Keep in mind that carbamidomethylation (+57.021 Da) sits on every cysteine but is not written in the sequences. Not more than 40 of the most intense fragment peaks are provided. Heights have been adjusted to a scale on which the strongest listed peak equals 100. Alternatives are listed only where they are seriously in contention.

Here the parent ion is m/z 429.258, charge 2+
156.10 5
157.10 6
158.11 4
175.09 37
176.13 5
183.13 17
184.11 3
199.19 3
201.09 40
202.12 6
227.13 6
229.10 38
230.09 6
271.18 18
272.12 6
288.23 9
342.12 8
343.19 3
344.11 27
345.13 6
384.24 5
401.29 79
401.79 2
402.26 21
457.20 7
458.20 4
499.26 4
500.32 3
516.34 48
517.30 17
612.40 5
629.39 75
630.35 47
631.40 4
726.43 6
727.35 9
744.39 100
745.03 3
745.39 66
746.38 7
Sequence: IDLDILR (very strong, 99%)
Modified residues: none | Calculated monoisotopic mass: 856.5018 Da | Explained intensity: 67% | Bond coverage: 6 of 6 | Species: Trichodesmium erythraeum | Observed mass: 856.501 Da
Interpreted peaks:
744.39 → y6
401.29 → y3
629.39 → y5
516.34 → y4
201.09 → a2
229.10 → b2
175.09 → y1
271.18 → y2-NH3
517.30 → y4 M+1
727.35 → y6-NH3
288.23 → y2
342.12 → b3
457.20 → b4
726.43 → y6-H2O
157.10 → y1-H2O
384.24 → y3-NH3
612.40 → y5-NH3
499.26 → y4-NH3

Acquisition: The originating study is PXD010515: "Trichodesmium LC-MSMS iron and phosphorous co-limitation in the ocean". The sample analysed here came from Trichodesmium erythraeum IMS101. The sample: strain: IMS101. The peptides result from digestion with trypsin. What were the spectra measured on? Orbitrap Fusion. Fragment tolerance: 0.5 m/z.